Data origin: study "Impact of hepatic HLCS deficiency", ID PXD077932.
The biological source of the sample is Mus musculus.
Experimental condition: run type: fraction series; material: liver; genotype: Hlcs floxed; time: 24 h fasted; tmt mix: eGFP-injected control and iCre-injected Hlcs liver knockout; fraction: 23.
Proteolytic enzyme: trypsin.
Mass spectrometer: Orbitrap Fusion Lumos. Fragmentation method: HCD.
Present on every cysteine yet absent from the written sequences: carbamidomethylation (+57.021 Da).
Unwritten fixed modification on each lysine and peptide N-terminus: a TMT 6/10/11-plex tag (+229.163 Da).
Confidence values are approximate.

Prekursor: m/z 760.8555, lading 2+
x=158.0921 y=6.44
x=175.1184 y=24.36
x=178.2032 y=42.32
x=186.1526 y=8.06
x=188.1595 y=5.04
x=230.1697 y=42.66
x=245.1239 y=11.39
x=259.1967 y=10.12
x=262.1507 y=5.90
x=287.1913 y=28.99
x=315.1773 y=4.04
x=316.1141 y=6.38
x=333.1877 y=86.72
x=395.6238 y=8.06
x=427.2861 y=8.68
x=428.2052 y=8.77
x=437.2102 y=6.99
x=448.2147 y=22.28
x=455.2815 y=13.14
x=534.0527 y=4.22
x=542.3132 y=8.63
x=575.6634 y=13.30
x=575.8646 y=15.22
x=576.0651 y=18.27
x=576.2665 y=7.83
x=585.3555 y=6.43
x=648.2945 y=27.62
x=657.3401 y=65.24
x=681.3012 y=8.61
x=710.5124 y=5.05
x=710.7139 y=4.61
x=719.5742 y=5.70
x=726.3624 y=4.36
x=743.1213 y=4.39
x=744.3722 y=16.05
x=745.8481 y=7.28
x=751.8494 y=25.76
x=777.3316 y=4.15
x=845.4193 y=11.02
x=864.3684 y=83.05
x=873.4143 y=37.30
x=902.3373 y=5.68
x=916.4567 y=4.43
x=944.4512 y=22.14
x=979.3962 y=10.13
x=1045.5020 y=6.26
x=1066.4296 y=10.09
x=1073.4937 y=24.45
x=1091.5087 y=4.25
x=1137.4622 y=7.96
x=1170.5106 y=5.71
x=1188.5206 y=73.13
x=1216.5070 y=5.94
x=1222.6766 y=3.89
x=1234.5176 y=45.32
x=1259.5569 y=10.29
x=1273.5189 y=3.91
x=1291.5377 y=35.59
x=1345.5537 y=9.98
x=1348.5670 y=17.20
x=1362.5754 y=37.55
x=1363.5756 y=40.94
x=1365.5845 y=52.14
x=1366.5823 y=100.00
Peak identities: 175.12 is y1+ +R, 262.15 is y2+ +S, 333.19 is y3+ +A, 448.21 is y4+ +D, 648.29 is y6+ +AE, 777.33 is y7+ +E, 864.37 is y8+ +S, 979.40 is y9+ +D, 1066.43 is y10+ +S, 1137.46 is y11+ +A, 1234.52 is y12+ +P, 287.19 is b1+ +G, 455.28 is b3+ +PA, 542.31 is b4+ +S, 657.34 is b5+ +D, 744.37 is b6+ +S, 873.41 is b7+ +E, 944.45 is b8+ +A, 1073.49 is b9+ +E, 1188.52 is b10+ +D, 1259.56 is b11+ +A, 158.09 is y1-NH3+, 245.12 is y2-NH3+, 315.18 is y3-H2O+, 1216.51 is y12-H2O+, 726.36 is b6-H2O+, 1170.51 is b10-H2O+, 259.20 is a1+, 427.29 is a3+, 845.42 is a7+, 916.46 is a8+, 1045.50 is a9+, 751.85 is precursor-H2O++, 316.11 is internal AED, 230.17 is intact tag
First choice: GPASDSEAEDASR
Chance of being right: 99%
Elemental formula: C57[13C]4H98N17[15N]O27
Calculated monoisotopic mass: 1519.6953 Da
Intensity explained: 61%
From protein: Protein IWS1 homolog (Iws1, Q8C1D8)
Organism: Mus musculus
Observed mass: 1519.696 Da
Residues the ladder does not order: none